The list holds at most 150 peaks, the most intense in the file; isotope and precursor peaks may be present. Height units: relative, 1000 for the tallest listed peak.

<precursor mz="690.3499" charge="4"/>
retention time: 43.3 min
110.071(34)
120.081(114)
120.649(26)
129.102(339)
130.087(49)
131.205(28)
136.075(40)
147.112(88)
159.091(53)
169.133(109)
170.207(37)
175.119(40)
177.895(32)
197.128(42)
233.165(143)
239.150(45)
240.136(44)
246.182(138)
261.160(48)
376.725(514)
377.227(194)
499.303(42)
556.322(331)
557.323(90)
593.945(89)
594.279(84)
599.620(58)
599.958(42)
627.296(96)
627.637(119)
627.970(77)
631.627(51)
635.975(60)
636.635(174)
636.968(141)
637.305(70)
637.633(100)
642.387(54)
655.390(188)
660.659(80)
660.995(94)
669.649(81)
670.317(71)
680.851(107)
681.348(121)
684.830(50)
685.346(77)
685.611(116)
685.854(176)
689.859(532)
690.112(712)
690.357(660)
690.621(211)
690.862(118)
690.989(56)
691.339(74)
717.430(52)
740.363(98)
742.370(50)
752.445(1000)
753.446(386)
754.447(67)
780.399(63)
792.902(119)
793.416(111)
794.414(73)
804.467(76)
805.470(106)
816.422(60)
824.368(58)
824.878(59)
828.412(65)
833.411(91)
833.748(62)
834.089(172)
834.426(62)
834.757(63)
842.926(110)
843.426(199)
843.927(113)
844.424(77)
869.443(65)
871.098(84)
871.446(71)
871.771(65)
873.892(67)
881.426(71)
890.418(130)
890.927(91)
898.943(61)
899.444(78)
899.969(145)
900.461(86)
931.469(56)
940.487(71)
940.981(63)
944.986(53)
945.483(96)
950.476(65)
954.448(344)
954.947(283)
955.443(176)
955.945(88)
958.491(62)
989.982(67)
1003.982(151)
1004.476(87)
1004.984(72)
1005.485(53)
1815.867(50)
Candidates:
* FIKFQEMKMQEHSDQVPVGNIPR	0.90
Modifications: none; Precursor mass error: -0.9 ppm; Cleavages seen: 10 of 22; Organism: Homo sapiens; Precursor neutral mass: 2757.370 Da; Residues the ladder does not order: K3-E6, M7-D14, N20-P22
Fragment matches: imm H at 110.071, imm F at 120.081, internal-VP-CO at 169.133, y1 at 175.119, internal-VP at 197.128, a2 at 233.165, b2 at 261.160, y7^2 at 376.725, y7^2+i at 377.227, y4 at 499.303, y5 at 556.322, y5+i at 557.323, b14^3 at 593.945, b14^3+i at 594.279, b15^3 at 636.635, b15^3+i at 636.968, b15^3+2i at 637.305, b15^3+3i at 637.633, y6 at 655.390, b16^3 at 669.649, precursor-H2O^4 at 685.854, precursor^4 at 690.357, y7 at 752.445, y7+i at 753.446, y7+2i at 754.447, b6 at 793.416, b6+i at 794.414, y21^3 at 833.411, y21^3+i at 833.748, y21^3+2i at 834.089, y21^3+3i at 834.426, y22^3 at 871.098, b14-H2O^2 at 881.426, b14^2 at 890.418, b14^2+i at 890.927, b15^2 at 954.448, b15^2+i at 954.947, b15^2+2i at 955.443, b15^2+3i at 955.945, b16^2 at 1003.982, b16^2+i at 1004.476, b16^2+2i at 1004.984, b16^2+3i at 1005.485

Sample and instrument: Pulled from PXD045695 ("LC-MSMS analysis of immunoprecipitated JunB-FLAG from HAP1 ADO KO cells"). Organism of origin: Homo sapiens. Flag-Trap immunoprecipitation of JUNB-FLAG, on-bead reduction (DTT), alkylation (chloroacetamide), overnight Arg-C digestion, C18 desalting; nanoLC (Ultimate 3000, EASY-spray) coupled to Orbitrap Eclipse, label-free DDA. Measured on Orbitrap Eclipse (HCD).